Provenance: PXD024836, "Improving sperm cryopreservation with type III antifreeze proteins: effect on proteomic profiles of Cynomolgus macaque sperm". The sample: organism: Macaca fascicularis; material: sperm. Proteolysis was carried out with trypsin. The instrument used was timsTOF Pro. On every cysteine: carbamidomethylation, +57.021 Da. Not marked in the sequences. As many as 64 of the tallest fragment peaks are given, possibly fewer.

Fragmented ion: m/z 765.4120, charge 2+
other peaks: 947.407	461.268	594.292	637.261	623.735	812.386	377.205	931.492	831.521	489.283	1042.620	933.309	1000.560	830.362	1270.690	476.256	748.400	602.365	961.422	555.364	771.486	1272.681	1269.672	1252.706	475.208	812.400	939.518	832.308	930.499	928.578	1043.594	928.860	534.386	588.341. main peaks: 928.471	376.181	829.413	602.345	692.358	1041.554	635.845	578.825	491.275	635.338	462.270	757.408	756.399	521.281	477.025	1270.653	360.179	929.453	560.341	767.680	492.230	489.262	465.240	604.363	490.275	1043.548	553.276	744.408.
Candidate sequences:
1. FIDILVHTVDTTR - 0.99
Error: -10.1 ppm | Explained intensity: 53% | Bonds covered: 9 of 12 | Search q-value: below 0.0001
Assignments: 360.179 [y3-NH3], 376.181 [b3], 377.205 [y3], 461.268 [a4], 475.208 [y4-NH3], 489.262 [b4], 492.230 [y4], 521.281 [y9^2], 602.345 [b5], 635.338 [y11^2], 635.845 [y11^2+i], 692.358 [y6], 756.399 [precursor-H2O^2], 812.386 [y7-NH3], 829.413 [y7], 928.471 [y8], 939.518 [b8], 1041.554 [y9], 1269.672 [y11]